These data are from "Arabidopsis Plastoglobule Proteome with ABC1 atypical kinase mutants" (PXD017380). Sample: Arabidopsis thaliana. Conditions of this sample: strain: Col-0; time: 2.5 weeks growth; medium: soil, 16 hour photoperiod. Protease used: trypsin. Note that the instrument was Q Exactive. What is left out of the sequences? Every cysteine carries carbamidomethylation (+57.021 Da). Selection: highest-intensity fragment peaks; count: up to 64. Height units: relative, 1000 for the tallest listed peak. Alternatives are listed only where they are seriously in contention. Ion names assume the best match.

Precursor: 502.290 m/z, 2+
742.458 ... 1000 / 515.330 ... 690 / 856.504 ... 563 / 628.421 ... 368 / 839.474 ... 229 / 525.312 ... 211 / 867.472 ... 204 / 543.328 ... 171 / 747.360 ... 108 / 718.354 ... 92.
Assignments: 515.330 y4+, 628.421 y5+ +I, 742.458 y6+ +N, 856.504 y7+ +N, 839.474 y7-NH3+
Leading candidate: FNNINLLR
Posterior probability: 0.99
PTMs: none; Elemental formula: C45H74N14O12; Share of listed intensity explained: 78%; Bond coverage: 4 of 7; Residues whose order the peaks leave open: N5-R8